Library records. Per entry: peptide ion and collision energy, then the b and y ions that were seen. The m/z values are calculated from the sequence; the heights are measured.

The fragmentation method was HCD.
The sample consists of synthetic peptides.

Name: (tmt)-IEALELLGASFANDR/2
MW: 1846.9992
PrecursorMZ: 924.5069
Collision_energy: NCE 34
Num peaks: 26
175.119 100 y1+
290.146 7 y2+
343.254 79 b1+
404.189 10 y3+
472.297 82 b2+
475.226 13 y4+
543.334 67 b3+
622.294 12 y5+
656.418 51 b4+
709.326 15 y6+
780.363 16 y7+
785.461 100 b5+
837.385 72 y8+
898.545 94 b6+
950.469 49 y9+
1011.629 51 b7+
1063.553 54 y10+
1068.650 23 b8+
1139.687 20 b9+
1192.596 35 y11+
1226.719 8 b10+
1305.680 34 y12+
1376.717 52 y13+
1444.825 5 b12+
1505.759 53 y14+
1673.895 13 b14+

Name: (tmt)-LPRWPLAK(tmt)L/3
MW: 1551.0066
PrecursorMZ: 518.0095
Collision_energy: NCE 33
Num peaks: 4
298.708 100 b3++
560.397 100 y3+
605.387 100 y8++
770.534 50 y5+

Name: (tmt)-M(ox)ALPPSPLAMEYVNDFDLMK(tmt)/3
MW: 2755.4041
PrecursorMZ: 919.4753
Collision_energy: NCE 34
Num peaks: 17
376.276 74 y1+
448.243 11 b2+
507.316 39 y2+
561.327 100 b3+
620.400 28 y3+
658.380 3 b4+
735.427 29 y4+
842.464 42 b6+
882.496 25 y5+
997.523 19 y6+
1052.601 8 b8+
1111.566 44 y7+
1123.638 12 b9+
1210.634 22 y8+
1373.697 12 y9+
1383.721 6 b11+
1502.740 4 y10+

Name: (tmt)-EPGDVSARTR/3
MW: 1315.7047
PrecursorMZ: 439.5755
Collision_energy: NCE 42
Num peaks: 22
175.119 41 y1+
252.156 7 y4++
276.167 17 y2+
295.672 8 y5++
345.206 100 y6++
359.213 76 b1+
402.720 4 y7++
431.230 3 y8++
432.268 3 y3+
456.266 3 b2+
479.757 70 y9++
503.305 4 y4+
513.287 23 b3+
521.280 2 b8++
590.337 9 y5+
628.314 92 b4+
689.405 3 y6+
727.382 4 b5+
804.432 1 y7+
814.414 1 b6+
861.454 4 y8+
958.506 2 y9+

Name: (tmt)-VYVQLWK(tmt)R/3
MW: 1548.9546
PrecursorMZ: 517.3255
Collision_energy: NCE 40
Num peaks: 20
175.119 79 y1+
266.692 2 y2++
329.239 58 b1+
359.732 6 y3++
416.274 6 y4++
480.303 7 y5++
492.302 100 b2+
529.837 12 y6++
532.377 3 y2+
591.370 74 b3+
611.369 51 y7++
688.429 30 b7++
718.456 13 y3+
719.429 69 b4+
831.540 12 y4+
832.513 36 b5+
959.599 15 y5+
1018.592 8 b6+
1058.667 12 y6+
1221.731 22 y7+

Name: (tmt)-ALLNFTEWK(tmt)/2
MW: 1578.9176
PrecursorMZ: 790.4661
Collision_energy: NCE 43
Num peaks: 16
301.207 100 b1+
376.276 44 y1+
414.291 88 b2+
527.375 40 b3+
562.355 41 y2+
641.418 44 b4+
691.398 16 y3+
788.487 17 b5+
792.445 18 y4+
889.534 10 b6+
939.514 10 y5+
1018.577 14 b7+
1053.557 11 y6+
1166.641 7 y7+
1204.656 2 b8+
1279.725 3 y8+

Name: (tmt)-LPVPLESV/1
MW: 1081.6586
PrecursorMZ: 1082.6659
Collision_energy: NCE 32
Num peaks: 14
118.086 2 y1+
205.118 2 y2+
334.161 7 y3+
343.254 100 b1+
440.307 27 b2+
447.245 2 y4+
539.375 88 b3+
544.298 55 y5+
636.428 1 b4+
643.366 2 y6+
740.419 8 y7+
749.512 5 b5+
878.555 4 b6+
965.587 1 b7+

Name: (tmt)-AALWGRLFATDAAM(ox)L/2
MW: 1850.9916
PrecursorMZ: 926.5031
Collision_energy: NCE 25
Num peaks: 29
279.137 14 y2+
301.207 8 b1+
350.174 5 y3+
372.244 9 b2+
421.212 3 y4+
485.328 12 b3+
536.238 3 y5+
572.845 3 b8++
608.364 2 b9++
637.286 3 y6+
658.887 4 b10++
671.408 5 b4+
708.323 3 y7+
716.401 100 b11++
751.919 16 b12++
787.438 45 b13++
860.956 64 b14++
884.530 3 b6+
997.614 2 b7+
1144.683 5 b8+
1181.598 6 y11+
1215.720 3 b9+
1316.768 4 b10+
1367.678 6 y12+
1431.795 4 b11+
1480.762 3 y13+
1502.832 3 b12+
1551.799 4 y14+
1573.869 5 b13+

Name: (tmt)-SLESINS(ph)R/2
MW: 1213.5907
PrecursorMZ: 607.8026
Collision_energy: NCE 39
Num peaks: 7
175.119 16 y1+
317.202 8 b1+
430.286 7 b2+
559.329 100 b3+
646.361 17 b4+
759.445 6 b5+
873.488 4 b6+

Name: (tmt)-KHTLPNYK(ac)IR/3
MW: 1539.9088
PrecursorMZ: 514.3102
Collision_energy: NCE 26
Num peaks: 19
175.119 8 y1+
248.166 34 b2++
288.203 1 y2+
298.690 100 b3++
355.232 34 b4++
416.737 60 y6++
458.309 3 y3+
460.779 2 b6++
473.279 10 y7++
495.324 16 b2+
592.333 2 y9++
596.372 6 b3+
621.372 4 y4+
683.906 2 b9++
709.456 13 b4+
735.415 6 y5+
832.468 97 y6+
945.552 8 y7+
1046.599 4 y8+